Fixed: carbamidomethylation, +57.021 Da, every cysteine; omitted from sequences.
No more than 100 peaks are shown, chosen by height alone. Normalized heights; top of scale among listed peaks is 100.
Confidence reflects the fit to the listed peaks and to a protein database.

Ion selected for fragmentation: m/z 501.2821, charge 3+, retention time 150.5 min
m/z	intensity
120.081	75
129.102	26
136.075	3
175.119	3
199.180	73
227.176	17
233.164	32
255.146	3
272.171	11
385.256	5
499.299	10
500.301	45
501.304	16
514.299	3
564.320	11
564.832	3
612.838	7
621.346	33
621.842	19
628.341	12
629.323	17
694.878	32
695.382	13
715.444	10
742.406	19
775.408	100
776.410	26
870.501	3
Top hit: IFNSGLKLDELPR (85%); else LFNSGLKLDELPR (15%)
Mass alone cannot separate the I and L versions.
Modifications: none
Precursor mass error: -3.7 ppm
Cleavages seen: 10 of 12
Protein match: histidine kinase (PP_1013, Q88P40)
Location: 146-158
Identified fragments for the leading candidate: {"120.08": "Imm-F", "175.12": "y1", "233.16": "a2", "255.15": "y2-NH3", "272.17": "y2", "385.26": "y3", "514.30": "y4", "564.32": "y10++", "612.84": "y11-NH3++", "621.35": "y11++", "621.84": "y11++ isotope", "629.32": "y5", "694.88": "y12++", "695.38": "y12++ isotope", "742.41": "y6", "870.50": "y7"}

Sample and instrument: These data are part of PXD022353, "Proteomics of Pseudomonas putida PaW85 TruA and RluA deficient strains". Species of origin: Pseudomonas putida KT2440. Experimental condition: strain: PaW85 (KT2440 isogenic); material: whole cells; genotype: wild type; medium: M9 glucose + casamino acids; time: mid-log phase. enzyme=trypsin. The instrument in this experiment was LTQ Orbitrap XL.